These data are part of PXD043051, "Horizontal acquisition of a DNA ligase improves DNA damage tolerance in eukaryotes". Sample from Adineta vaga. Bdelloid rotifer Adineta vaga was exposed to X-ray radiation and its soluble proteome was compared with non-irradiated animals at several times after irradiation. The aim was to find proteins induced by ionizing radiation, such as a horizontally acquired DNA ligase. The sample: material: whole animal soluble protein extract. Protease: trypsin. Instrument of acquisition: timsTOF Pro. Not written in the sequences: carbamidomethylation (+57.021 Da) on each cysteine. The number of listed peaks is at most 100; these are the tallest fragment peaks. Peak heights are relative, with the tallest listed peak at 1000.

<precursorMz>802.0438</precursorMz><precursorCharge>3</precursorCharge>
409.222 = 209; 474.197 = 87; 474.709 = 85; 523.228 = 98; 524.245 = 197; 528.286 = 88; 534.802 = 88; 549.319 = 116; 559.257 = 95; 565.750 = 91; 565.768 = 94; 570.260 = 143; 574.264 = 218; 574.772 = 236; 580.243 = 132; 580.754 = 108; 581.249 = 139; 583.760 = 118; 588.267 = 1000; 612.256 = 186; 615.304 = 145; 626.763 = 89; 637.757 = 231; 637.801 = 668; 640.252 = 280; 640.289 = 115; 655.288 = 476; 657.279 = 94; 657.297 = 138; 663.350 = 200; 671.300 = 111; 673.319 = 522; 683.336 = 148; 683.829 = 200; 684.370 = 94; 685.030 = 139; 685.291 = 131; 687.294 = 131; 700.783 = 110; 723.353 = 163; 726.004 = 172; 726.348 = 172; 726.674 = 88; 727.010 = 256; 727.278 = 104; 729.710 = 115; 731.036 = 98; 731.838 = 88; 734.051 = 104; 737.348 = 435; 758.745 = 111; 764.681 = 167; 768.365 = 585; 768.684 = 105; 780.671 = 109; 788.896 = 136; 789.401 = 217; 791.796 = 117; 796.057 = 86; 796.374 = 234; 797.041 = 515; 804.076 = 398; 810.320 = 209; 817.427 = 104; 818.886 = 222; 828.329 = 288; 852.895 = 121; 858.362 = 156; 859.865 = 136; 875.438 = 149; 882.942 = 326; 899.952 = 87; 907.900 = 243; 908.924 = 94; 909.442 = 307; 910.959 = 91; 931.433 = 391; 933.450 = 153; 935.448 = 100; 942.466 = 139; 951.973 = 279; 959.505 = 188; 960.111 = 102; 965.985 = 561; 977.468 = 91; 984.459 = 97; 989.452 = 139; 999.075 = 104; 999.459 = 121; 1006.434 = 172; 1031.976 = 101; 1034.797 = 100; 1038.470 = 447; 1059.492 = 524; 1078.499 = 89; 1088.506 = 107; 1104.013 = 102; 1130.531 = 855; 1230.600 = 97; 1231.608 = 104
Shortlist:
- LDNCHSTPLHVAQYLMDYAR (confidence 99%)
Molecular formula: C104H158N30O32S2; Precursor mass error: -0.2 ppm; Explained intensity: 48%; Backbone bonds with an ion: 13 of 19; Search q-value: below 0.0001; From protein: 4-alpha-glucanotransferase (EDS130_LOCUS29203, A0A815BUM4); Neutral mass: 2403.110 Da; Residues the ladder does not order: L1-D2, N3-H5, P8-L9, Y18-R20
Marked peaks: b10++ (588.267), y9 (1130.531), b11++ (637.801), y6 (768.365), y8 (1059.492), b12++ (673.319), y5 (655.288), b9 (1038.470), b13++ (737.348), y7 (931.433), y15++ (882.942), b7 (828.329), b5 (640.252), parent-NH3+++ (796.374), b14++ (818.886), y13++ isotope (789.401), y3 (409.222), b7-H2O (810.320), y11++ (683.829), y4 (524.245), a5 (612.256), y18+++ (726.004), y10++ (615.304), y16-H2O++ (942.466), b17-H2O++ (989.452), y13++ (788.896), y18++ (1088.506), b6 (727.278), y9++ (565.768)